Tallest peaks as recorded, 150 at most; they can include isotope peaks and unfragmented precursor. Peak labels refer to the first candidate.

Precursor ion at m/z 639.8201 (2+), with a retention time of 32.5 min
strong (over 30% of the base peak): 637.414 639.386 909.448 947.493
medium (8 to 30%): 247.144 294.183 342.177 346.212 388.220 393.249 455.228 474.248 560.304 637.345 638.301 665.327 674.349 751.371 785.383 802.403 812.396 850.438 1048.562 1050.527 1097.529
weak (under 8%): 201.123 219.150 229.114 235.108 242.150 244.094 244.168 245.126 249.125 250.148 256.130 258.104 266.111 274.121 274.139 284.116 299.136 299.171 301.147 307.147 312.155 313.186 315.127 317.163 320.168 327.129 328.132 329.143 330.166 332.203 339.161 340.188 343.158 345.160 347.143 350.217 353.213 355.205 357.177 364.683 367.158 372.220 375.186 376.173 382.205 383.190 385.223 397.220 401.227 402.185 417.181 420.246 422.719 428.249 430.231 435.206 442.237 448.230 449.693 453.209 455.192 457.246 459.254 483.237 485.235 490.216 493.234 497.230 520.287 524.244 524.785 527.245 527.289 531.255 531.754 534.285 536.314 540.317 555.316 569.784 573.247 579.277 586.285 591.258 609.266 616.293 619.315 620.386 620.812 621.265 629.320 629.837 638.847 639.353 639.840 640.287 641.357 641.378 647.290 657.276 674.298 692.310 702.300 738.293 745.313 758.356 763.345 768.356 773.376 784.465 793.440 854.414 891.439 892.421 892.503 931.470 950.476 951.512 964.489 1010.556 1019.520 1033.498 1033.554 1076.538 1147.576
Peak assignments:
y4: 388.220
y10: 1050.527
y8-NH3: 785.383
y7: 674.349
y6: 560.304
y8: 802.403
y3-H2O: 313.186
y9-H2O: 931.470
b3-H2O: 312.155
y5: 459.254
b3: 330.166
a2: 201.123
b2: 229.114
y5-NH3: 442.237
y10-NH3: 1033.498
b6-NH3: 702.300
Best candidate: DITFQNTAGPSK
Certainty: very likely
Next best: nothing close
Mods: none
Error: +0.4 ppm
Intensity explained: 12%
Cleavages seen: 7 of 11
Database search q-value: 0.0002
Precursor neutral mass: 1277.626 Da
Likely interfering peptide: GAAEPVLNAYDR [z=2] - y3 453.209, y4 524.244, y6 751.371, y7 850.438, y8 947.493, y9 1076.538, y10 1147.576

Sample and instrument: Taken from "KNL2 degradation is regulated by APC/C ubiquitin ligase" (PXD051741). Organism of origin: Arabidopsis thaliana. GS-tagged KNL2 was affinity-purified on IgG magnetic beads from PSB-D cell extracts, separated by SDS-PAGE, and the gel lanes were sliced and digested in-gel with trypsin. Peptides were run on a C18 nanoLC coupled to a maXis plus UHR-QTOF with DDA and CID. Digest: trypsin. Recorded on maXis.